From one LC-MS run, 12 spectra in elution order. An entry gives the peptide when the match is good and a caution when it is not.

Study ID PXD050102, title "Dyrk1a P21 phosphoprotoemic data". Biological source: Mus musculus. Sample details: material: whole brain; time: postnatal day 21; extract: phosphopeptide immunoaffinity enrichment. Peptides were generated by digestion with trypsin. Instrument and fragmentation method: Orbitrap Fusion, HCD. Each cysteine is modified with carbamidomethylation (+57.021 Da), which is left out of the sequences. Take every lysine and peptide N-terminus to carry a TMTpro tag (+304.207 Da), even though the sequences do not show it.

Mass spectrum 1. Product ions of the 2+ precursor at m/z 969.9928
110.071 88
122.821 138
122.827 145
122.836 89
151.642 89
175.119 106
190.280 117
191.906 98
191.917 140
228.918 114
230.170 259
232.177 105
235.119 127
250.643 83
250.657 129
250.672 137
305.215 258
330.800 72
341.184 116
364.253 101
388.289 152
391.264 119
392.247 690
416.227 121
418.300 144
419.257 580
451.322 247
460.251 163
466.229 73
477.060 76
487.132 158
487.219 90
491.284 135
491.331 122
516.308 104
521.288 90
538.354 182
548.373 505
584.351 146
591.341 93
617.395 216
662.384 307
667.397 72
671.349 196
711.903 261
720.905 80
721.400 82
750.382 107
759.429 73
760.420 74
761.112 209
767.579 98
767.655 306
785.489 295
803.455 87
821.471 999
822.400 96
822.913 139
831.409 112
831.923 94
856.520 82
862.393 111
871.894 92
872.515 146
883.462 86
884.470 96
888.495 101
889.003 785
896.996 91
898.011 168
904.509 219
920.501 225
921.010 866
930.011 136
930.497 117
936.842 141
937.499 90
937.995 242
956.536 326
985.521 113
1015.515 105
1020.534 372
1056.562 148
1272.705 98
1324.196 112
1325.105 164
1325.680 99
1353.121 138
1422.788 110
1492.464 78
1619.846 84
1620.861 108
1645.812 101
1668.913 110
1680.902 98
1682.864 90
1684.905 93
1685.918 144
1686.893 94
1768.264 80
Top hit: SPM[+15.9949]TSLT[+79.9663]PGESK
Reliability: confident, 98%
Modified residues: oxidation on M3 and phosphorylation on T7 | Calculated mass: 1937.9666 Da | Intensity explained: 26% | Bond coverage: 6 of 11 | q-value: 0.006 | Taxon: Mus musculus | Order not shown by the fragments: P2-L6, P8-G9
What each peak is: 305.215 whole tag, 364.253 a1, 392.247 b1, 451.322 y1, 538.354 y2, 667.397 y3, 760.420 b5-CH4SO, 803.455 y5-H2O, 821.471 y5, 904.509 y6-H3PO4, 921.010 prec-H3PO4^2, 937.499 b6, 937.995 prec-CH4SO^2, 1020.534 b7-H3PO4

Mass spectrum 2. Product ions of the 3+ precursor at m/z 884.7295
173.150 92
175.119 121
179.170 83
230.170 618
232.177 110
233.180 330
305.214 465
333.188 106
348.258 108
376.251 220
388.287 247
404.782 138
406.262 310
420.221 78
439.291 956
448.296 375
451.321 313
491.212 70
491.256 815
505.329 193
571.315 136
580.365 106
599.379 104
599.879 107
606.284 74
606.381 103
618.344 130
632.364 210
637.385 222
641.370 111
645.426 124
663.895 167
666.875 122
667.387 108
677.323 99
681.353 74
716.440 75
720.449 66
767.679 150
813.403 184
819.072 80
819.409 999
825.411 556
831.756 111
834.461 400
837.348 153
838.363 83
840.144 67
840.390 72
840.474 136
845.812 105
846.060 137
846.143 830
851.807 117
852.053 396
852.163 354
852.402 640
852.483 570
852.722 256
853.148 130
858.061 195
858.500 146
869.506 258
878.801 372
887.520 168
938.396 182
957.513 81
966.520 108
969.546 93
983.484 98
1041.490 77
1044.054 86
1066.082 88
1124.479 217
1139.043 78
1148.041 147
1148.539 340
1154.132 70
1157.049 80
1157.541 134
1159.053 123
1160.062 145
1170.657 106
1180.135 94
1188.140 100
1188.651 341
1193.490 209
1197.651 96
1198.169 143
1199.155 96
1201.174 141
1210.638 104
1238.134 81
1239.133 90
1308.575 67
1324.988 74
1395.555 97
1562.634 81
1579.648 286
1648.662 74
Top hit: AKS[+79.9663]PSSDS[+79.9663]WTCADASTGR
Reliability: fairly confident, 90%
Modified residues: phosphorylation on S3 and phosphorylation on S8 | Calculated mass: 2651.1585 Da | Intensity explained: 24% | Bond coverage: 12 of 17 | Taxon: Mus musculus | Order not shown by the fragments: S3-D7, T16-G17
What each peak is: 175.119 y1, 305.214 whole tag, 333.188 y3, 348.258 a1, 376.251 b1, 404.782 b2^2, 420.221 y4, 439.291 b3-H3PO4^2, 491.256 y5, 571.315 b5-H2O^2, 606.284 y6, 632.364 b7-H3PO4^2, 677.323 y7, 681.353 b7^2, 837.348 y8, 938.396 y9, 1124.479 y10, 1193.490 y11-H3PO4, 1395.555 y13-H3PO4, 1579.648 y15-H3PO4

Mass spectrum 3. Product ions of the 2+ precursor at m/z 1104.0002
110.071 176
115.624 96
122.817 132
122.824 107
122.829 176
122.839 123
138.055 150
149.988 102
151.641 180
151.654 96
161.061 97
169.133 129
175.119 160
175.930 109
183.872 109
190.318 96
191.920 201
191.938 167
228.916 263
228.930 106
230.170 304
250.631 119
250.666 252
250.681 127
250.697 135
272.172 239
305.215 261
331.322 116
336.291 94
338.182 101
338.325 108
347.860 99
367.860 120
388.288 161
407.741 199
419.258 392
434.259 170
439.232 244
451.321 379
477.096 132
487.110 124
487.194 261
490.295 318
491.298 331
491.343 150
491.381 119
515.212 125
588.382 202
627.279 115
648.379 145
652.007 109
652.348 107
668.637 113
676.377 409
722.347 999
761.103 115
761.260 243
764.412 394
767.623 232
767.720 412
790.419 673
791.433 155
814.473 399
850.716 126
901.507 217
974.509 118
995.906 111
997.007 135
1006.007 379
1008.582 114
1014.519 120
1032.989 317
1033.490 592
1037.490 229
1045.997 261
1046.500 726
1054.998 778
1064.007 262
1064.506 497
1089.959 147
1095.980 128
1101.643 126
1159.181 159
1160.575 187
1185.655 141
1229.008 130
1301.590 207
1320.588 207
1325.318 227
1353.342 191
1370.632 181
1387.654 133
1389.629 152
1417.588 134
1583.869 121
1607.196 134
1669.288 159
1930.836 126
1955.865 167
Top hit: NAWNPSGEGTS[+79.9663]PGETYR
Reliability: fairly confident, 85%
Runners-up: NAWNPSGEGT[+79.9663]SPGETYR, doubtful, 10%
Modified residues: phosphorylation on S11 | Calculated mass: 2205.9653 Da | Intensity explained: 27% | Bond coverage: 10 of 16 | Taxon: Mus musculus | Order not shown by the fragments: P5-S6, G7-E8, G9-S11, P12-E14
What each peak is, taking the likeliest candidate: 175.119 y1, 305.215 whole tag, 338.182 y2, 419.258 b1, 439.232 y3, 487.194 y8-NH3^2, 490.295 b2, 515.212 y9-H2O^2, 648.379 a3, 676.377 b3, 722.347 y6, 790.419 b4, 974.509 b6, 1054.998 prec-H3PO4^2, 1160.575 b8, 1301.590 b10-NH3, 1387.654 b11-H3PO4, 1417.588 y13

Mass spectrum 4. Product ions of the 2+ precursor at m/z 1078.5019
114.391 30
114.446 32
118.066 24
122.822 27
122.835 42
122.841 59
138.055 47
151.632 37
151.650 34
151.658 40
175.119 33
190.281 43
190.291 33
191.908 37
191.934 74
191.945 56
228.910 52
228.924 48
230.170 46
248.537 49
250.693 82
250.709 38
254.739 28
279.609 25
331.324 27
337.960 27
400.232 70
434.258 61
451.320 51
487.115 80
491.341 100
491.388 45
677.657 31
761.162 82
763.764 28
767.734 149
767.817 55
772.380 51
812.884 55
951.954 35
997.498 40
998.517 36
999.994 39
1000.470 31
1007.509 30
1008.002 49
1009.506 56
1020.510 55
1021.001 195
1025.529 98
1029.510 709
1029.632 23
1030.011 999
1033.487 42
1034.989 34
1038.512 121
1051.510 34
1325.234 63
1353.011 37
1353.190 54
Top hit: EWGGTES[+79.9663]PRGWEAGPR
Reliability: leaning, 80%
Runners-up: EWGGT[+79.9663]ESPRGWEAGPR, doubtful, 10%
Taxon: Mus musculus
What each peak is, taking the likeliest candidate: 175.119 y1, 400.232 y4, 434.258 b1, 772.380 y7, 812.884 y15-H3PO4^2, 1007.509 y9-H2O, 1025.529 y9, 1029.510 prec-H3PO4^2, 1030.011 prec-H3PO4^2 iso1, 1033.487 b7-H3PO4

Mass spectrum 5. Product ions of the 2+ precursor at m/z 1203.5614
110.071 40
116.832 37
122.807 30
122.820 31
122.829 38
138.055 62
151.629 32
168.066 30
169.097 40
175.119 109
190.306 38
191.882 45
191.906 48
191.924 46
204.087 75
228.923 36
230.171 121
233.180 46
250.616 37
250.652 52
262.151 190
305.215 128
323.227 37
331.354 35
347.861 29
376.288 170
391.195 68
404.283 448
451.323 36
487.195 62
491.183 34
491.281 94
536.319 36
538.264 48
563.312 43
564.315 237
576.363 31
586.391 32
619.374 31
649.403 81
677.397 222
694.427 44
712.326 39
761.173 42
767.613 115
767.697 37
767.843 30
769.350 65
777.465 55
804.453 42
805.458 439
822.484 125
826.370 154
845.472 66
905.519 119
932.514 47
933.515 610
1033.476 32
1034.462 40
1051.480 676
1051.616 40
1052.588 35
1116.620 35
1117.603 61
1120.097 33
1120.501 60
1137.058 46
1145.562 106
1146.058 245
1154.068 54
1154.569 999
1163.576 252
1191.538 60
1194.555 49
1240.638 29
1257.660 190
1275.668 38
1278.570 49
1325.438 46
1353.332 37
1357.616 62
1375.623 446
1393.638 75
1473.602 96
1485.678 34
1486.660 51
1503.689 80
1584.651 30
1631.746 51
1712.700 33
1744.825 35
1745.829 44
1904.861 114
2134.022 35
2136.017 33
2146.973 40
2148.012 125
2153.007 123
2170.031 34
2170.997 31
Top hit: VCLQQPSAS[+79.9663]PQGGSSFESR
Reliability: confident, 99%
Modified residues: phosphorylation on S9 | Calculated mass: 2405.1007 Da | Intensity explained: 65% | Bond coverage: 14 of 18 | Taxon: Mus musculus | Order not shown by the fragments: P6-S7, A8-S9, P10-Q11
What each peak is: 175.119 y1, 262.151 y2, 305.215 whole tag, 376.288 a1, 391.195 y3, 404.283 b1, 536.319 a2, 538.264 y4, 564.315 b2, 649.403 a3, 677.397 b3, 712.326 y6, 769.350 y7, 777.465 a4, 805.458 b4, 826.370 y8, 905.519 a5, 933.515 b5, 1033.476 y10-H2O, 1034.462 y10-NH3, 1051.480 y10, 1117.603 b7, 1120.501 y11-H3PO4, 1154.569 prec-H3PO4^2, 1191.538 y12-H3PO4, 1194.555 prec-H2O^2, 1257.660 b9-H3PO4, 1278.570 y13-H3PO4, 1375.623 y14-H3PO4, 1473.602 y14, 1503.689 y15-H3PO4, 1584.651 y15-NH3, 1631.746 y16-H3PO4, 1712.700 y16-NH3, 1744.825 y17-H3PO4, 1745.829 y17-H3PO4 iso1, 1904.861 y18-H3PO4, 2134.022 b18-H3PO4

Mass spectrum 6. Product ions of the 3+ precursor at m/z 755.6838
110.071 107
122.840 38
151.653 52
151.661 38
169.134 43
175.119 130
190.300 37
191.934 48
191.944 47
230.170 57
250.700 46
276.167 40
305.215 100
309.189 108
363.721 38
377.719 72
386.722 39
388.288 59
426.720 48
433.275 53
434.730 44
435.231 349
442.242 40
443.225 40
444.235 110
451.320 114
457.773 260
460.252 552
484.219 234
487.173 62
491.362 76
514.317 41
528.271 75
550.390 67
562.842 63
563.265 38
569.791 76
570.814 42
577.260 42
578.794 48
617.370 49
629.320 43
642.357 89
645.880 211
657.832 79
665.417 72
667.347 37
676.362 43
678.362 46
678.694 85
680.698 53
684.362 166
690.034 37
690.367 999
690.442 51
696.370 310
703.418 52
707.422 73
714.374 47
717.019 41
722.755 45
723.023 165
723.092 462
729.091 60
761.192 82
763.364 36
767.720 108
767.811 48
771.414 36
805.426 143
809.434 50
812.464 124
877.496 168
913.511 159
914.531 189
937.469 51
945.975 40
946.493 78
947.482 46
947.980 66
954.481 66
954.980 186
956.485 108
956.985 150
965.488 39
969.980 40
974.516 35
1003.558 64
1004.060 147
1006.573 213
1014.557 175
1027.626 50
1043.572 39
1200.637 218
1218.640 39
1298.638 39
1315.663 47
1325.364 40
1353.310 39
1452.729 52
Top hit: RSS[+79.9663]HDWTTGLLS[+79.9663]PSTR
Reliability: tentative, 60%
Runners-up: RS[+79.9663]SHDWTTGLLS[+79.9663]PSTR, tentative, 40%
Taxon: Mus musculus
What each peak is, taking the likeliest candidate: 110.071 H immonium, 175.119 y1, 276.167 y2, 305.215 whole tag, 309.189 b3-H3PO4^2, 377.719 b4-H3PO4^2, 435.231 b5-H3PO4^2, 442.242 y4-H2O, 443.225 y4-NH3, 460.252 y4, 484.219 b5^2, 528.271 b6-H3PO4^2, 577.260 b6^2, 578.794 b7-H3PO4^2, 617.370 b3-H3PO4, 629.320 b8-H3PO4^2, 642.357 y6-H3PO4, 657.832 b9-H3PO4^2, 714.374 b10-H3PO4^2, 723.023 prec-H3PO4^3, 763.364 b10^2, 812.464 y8-H3PO4, 913.511 y9-H3PO4, 1014.557 y10-H3PO4, 1200.637 y11-H3PO4, 1315.663 y12-H3PO4, 1452.729 y13-H3PO4

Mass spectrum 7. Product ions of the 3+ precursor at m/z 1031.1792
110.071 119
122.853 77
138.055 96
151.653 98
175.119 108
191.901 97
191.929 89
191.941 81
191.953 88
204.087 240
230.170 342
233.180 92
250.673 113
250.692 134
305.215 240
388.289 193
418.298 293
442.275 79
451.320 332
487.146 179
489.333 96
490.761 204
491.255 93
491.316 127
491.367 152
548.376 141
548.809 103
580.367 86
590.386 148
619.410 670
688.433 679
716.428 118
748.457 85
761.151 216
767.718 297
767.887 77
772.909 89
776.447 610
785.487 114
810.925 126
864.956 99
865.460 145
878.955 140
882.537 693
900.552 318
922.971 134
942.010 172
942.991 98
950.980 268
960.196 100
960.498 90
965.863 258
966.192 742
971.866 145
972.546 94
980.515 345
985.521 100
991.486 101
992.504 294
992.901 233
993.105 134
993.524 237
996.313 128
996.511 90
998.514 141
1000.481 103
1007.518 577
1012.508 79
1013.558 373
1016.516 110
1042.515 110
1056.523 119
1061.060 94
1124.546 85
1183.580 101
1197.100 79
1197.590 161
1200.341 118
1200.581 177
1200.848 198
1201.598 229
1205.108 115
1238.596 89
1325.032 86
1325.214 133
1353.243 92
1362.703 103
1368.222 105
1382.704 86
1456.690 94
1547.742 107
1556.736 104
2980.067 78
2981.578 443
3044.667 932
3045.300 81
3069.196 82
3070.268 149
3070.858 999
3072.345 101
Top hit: LATGEPAS[+79.9663]PHDSLGHSGLPPS[+79.9663]PAK
Reliability: confident, 98%
Modified residues: phosphorylation on S8 and phosphorylation on S21 | Calculated mass: 3090.5074 Da | Intensity explained: 34% | Bond coverage: 8 of 23 | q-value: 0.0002 | Taxon: Mus musculus | Order not shown by the fragments: G4-E5, P6-S12, L13-L18, P19-S21, P22-A23
What each peak is: 110.071 H immonium, 305.215 whole tag, 418.298 b1, 451.320 y1, 489.333 b2, 490.761 y6^2, 590.386 b3, 619.410 y3, 688.433 y4-H3PO4, 748.457 a5, 772.909 y12^2, 776.447 b5, 785.487 y5-H3PO4, 865.460 y5-H2O, 878.955 b15-H3PO4^2, 882.537 y6-H3PO4, 942.010 y16-H3PO4^2, 950.980 b17-H3PO4^2, 980.515 y6, 998.514 prec-H3PO4^3, 1007.518 b18-H3PO4^2, 1013.558 b8-H3PO4, 1362.703 b11-H3PO4

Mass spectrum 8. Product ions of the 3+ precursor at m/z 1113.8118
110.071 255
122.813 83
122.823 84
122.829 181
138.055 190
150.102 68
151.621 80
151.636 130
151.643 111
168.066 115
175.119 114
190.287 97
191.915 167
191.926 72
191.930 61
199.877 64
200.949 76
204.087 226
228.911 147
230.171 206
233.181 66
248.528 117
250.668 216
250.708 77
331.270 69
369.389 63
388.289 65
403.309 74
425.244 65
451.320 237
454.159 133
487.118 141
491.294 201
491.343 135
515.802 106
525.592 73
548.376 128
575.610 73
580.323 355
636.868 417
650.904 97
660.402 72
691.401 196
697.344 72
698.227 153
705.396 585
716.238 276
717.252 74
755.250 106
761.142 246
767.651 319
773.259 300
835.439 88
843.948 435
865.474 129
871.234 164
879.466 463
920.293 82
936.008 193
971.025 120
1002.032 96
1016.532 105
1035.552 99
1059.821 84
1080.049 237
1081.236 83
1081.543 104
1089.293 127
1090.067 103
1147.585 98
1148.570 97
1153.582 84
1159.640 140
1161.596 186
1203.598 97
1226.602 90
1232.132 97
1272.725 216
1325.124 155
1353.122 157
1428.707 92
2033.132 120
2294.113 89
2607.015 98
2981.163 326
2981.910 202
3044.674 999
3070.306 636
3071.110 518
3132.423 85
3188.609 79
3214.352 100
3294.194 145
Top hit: RENQVVELHYNAICQYM[+15.9949]GPGDS[+79.9663]DED
Reliability: fairly confident, 90%
Modified residues: oxidation on M17 and phosphorylation on S22 | Calculated mass: 3338.4182 Da | Intensity explained: 28% | Bond coverage: 9 of 24 | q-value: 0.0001 | Taxon: Mus musculus | Order not shown by the fragments: R1-V6, Y10-N11, C14-Q15, Y16-M17, G18-D25
What each peak is: 110.071 H immonium, 515.802 b6^2, 580.323 b7^2, 636.868 b8^2, 705.396 b9^2, 716.238 y7-H3PO4, 773.259 y8-H3PO4, 835.439 b11-NH3^2, 843.948 b11^2, 871.234 y8, 879.466 b12^2, 920.293 y9-H3PO4, 936.008 b13^2, 1080.049 b15^2, 1159.640 b7, 1272.725 b8

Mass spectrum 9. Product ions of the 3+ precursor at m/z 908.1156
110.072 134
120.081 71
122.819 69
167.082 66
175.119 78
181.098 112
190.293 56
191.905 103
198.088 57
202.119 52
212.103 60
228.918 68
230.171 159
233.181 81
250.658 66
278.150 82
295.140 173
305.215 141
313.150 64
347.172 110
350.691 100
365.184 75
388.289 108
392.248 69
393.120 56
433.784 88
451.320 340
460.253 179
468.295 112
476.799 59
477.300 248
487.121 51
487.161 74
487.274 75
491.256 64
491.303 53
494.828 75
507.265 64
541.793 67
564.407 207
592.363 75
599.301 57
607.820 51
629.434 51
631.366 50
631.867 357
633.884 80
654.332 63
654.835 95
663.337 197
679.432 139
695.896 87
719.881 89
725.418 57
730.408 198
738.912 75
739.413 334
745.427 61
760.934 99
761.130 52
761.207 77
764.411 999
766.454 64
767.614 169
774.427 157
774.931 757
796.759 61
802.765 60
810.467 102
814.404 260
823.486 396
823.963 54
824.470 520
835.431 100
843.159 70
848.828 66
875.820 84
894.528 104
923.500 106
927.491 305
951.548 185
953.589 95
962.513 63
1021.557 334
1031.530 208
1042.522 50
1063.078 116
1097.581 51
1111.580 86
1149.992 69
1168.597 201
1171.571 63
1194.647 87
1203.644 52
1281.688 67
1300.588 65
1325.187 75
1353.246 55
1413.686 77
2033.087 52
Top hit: SSLGDPTS[+79.9663]PSQLGCGAGSDLK
Reliability: fairly confident, 95%
Modified residues: phosphorylation on S8 | Calculated mass: 2721.3178 Da | Intensity explained: 27% | Bond coverage: 13 of 20 | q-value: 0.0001 | Taxon: Mus musculus | Order not shown by the fragments: S2-L3, G4-D5, P6-T7, S8-Q11, G17-S18
What each peak is: 295.140 internal PSQ-H2O, 305.215 whole tag, 313.150 internal PSQ, 392.248 b1, 451.320 y1, 564.407 y2, 592.363 b3, 679.432 y3, 764.411 b5, 823.486 y5, 894.528 y6, 951.548 y7, 962.513 b7, 1031.530 b8-H3PO4, 1111.580 y8, 1168.597 y9, 1281.688 y10

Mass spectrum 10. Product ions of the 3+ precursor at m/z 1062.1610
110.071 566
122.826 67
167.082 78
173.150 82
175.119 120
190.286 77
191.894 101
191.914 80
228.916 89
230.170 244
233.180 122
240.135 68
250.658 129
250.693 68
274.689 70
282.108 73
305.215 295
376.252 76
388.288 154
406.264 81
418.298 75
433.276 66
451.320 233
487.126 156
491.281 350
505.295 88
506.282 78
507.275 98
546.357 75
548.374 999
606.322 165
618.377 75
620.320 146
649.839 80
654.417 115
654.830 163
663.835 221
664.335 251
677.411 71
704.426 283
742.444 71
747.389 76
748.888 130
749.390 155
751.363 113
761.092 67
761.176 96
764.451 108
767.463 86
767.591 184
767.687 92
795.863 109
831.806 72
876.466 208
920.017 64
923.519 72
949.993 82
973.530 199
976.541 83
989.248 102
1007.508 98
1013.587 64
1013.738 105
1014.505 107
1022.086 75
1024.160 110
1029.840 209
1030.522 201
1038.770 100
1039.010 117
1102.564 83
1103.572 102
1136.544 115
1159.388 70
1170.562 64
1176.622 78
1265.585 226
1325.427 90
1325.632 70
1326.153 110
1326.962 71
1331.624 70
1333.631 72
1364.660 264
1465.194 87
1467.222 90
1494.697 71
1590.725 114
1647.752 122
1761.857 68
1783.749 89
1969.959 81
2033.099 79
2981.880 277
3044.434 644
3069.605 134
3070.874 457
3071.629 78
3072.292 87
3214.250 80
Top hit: LTGQPGDEHSLGPPSSSCGS[+79.9663]LTESLMR
Reliability: doubtful, 25%
Runners-up: LTGQPGDEHSLGPPSSS[+79.9663]CGSLTESLMR, doubtful, 20%; LTGQPGDEHSLGPPSS[+79.9663]SCGSLTESLMR, doubtful, 20%; LTGQPGDEHSLGPPS[+79.9663]SSCGSLTESLMR, doubtful, 15%; none of these, doubtful, 20%
What each peak is, taking the likeliest candidate: 110.071 H immonium, 175.119 y1, 305.215 whole tag, 418.298 b1, 506.282 y4, 548.374 a3, 620.320 b9^2, 654.830 b10-H2O^2, 663.835 b10^2, 664.335 b10^2 iso1, 704.426 b4, 748.888 b12^2, 749.390 b12^2 iso1, 795.863 y15-H3PO4^2, 973.530 b7, 1102.564 b8, 1103.572 b8 iso1, 1590.725 y15-H3PO4, 1647.752 y16-H3PO4

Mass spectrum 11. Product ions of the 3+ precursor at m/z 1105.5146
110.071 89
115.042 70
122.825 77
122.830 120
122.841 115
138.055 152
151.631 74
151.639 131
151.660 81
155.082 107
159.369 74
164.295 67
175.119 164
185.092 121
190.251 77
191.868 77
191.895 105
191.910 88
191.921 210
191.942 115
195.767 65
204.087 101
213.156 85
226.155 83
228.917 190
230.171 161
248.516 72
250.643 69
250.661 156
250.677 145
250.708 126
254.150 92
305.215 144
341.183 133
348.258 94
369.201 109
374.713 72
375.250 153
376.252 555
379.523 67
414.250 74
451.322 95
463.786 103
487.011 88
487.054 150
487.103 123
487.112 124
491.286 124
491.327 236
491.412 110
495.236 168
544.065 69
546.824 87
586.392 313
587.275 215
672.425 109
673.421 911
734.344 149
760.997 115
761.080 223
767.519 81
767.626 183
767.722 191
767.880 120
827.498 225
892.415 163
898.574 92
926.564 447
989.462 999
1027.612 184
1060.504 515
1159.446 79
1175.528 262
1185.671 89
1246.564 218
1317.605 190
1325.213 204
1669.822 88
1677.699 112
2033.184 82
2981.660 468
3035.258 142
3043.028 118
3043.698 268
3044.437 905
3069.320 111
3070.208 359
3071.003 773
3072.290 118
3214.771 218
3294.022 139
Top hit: APLSPGVTT[+79.9663]TLTDDEDAADAPGTFSMGHR
Reliability: tentative, 40%
Runners-up: APLSPGVTTT[+79.9663]LTDDEDAADAPGTFSMGHR, tentative, 40%; APLSPGVTTTLT[+79.9663]DDEDAADAPGTFSMGHR, doubtful, 20%
Taxon: Mus musculus
What each peak is, taking the likeliest candidate: 110.071 H immonium, 175.119 y1, 254.150 internal PGV, 305.215 whole tag, 341.183 internal SPGV, 348.258 a1, 369.201 y3, 376.252 b1, 495.236 y9^2, 586.392 b3, 587.275 y5, 673.421 b4, 734.344 y6, 827.498 b6, 892.415 y8, 898.574 a7, 926.564 b7, 989.462 y9, 1027.612 b8, 1060.504 y10, 1175.528 y11, 1246.564 y12, 1317.605 y13

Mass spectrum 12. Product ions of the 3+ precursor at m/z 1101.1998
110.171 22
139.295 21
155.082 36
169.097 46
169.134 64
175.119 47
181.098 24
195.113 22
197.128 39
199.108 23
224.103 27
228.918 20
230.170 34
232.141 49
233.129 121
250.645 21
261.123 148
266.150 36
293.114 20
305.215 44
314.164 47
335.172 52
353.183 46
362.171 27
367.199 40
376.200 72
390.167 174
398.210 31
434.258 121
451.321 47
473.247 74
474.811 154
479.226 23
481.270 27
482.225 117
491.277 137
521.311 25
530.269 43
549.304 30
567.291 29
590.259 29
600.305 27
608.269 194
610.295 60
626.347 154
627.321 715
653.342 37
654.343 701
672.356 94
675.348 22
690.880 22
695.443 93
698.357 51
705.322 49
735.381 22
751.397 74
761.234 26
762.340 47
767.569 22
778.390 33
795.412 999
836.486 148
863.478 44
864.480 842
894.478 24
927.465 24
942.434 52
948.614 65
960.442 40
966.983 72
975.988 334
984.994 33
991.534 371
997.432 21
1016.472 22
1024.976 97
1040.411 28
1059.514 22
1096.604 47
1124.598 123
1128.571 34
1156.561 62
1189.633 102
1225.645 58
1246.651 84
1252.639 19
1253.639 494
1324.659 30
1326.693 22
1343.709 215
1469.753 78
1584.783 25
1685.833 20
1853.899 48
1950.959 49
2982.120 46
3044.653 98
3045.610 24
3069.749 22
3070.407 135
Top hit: EGYPLPYEPPATDGS[+79.9663]PGPTPVPAPGPGSGR
Reliability: confident, 99%
Modified residues: phosphorylation on S15 | Calculated mass: 3300.5665 Da | Intensity explained: 79% | Bond coverage: 19 of 29 | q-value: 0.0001 | Taxon: Mus musculus | Order not shown by the fragments: P6-Y7, P9-S15, P18-T19, P26-S28
What each peak is: 155.082 internal PG, 169.097 internal PA, 169.134 internal PV-CO, 175.119 y1, 181.098 internal PT-H2O, 195.113 internal PP, 197.128 internal PV, 199.108 internal PT, 232.141 y2, 233.129 internal YP-CO, 261.123 internal YP, 266.150 internal PPA, 293.114 internal YE, 305.215 whole tag, 314.164 y7^2, 353.183 internal PGPT, 367.199 internal PPAT, 390.167 internal PYE, 398.210 y9^2, 434.258 b1, 473.247 y5, 482.225 internal PPATD, 491.277 b2, 530.269 y6, 549.304 internal PGPTPV, 600.305 internal PLPYE, 610.295 y7-NH3, 626.347 a3, 627.321 y7, 654.343 b3, 672.356 y15^2, 698.357 y8, 735.381 y17-H3PO4^2, 751.397 b4, 778.390 y9-NH3, 795.412 y9, 836.486 a5, 864.480 b5, 894.478 y10, 927.465 y21-H3PO4^2, 975.988 y22-H3PO4^2, 991.534 y11, 1016.472 y22-NH3^2, 1024.976 y22^2, 1096.604 a7, 1124.598 b7, 1189.633 y13, 1225.645 a8, 1246.651 y14, 1253.639 b8, 1326.693 y15-NH3, 1343.709 y15, 1469.753 y17-H3PO4, 1584.783 y18-H3PO4, 1685.833 y19-H3PO4, 1950.959 y22-H3PO4